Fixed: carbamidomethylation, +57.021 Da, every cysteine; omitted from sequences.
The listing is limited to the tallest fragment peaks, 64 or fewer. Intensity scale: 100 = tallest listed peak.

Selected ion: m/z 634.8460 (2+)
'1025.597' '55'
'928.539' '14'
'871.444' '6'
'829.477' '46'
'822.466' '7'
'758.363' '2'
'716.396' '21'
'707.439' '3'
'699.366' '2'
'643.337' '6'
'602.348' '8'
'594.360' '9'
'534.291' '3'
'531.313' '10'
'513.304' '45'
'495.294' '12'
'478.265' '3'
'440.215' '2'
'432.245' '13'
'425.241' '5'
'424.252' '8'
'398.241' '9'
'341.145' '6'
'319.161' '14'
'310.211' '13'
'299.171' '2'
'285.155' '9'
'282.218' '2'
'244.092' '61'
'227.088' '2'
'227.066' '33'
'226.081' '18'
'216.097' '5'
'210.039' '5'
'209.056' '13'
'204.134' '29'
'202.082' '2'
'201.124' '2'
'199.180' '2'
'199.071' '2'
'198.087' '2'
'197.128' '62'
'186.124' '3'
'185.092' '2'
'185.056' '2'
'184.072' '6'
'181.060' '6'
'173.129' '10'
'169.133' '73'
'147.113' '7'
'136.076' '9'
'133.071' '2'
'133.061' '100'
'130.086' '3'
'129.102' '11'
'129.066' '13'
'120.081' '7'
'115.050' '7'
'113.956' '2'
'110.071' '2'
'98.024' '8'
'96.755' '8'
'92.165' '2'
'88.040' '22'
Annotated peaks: 147.11 = y1 +K, 204.13 = y2 +G, 319.16 = y3 +D, 432.25 = y4 +I, 531.31 = y5 +V, 602.35 = y6 +A, 716.40 = y7 +N, 829.48 = y8 +I, 928.54 = y9 +V, 1025.60 = y10 +P, 513.30 = y10²⁺, 244.09 = b2 +DQ, 341.15 = b3 +P, 440.22 = b4 +V, 129.10 = y1-H2O, 130.09 = y1-NH3, 186.12 = y2-H2O, 699.37 = y7-NH3, 226.08 = b2-H2O, 227.07 = b2-NH3, 88.04 = a1, 216.10 = a2, 169.13 = int PV-CO, 197.13 = int PV, 285.16 = int NAV, 299.17 = int INA, 310.21 = int PVI, 398.24 = int VINA, 424.25 = int PVIN, 495.29 = int PVINA, 594.36 = int PVINAV
Best hit: DQPVINAVIDGK
Assignment confidence: high, 99%
Mods: none
Elemental formula: C55H93N15O19
Calculated monoisotopic mass: 1267.6772 Da
Matched intensity: 71%
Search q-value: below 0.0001
Protein match: Dihydrolipoyllysine-residue succinyltransferase component of 2-oxoglutarate dehydrogenase complex, mitochondrial (TRIADDRAFT_61268, B3SAI2)
Protein positions: 243-254
Neutral mass: 1267.677 Da

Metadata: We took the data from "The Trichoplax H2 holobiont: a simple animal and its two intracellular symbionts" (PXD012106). The sample was obtained from Trichoplax sp. H2. Sample details: material: whole animals. Cleavage enzyme: trypsin. MS instrument: Q Exactive | fragmentation: HCD.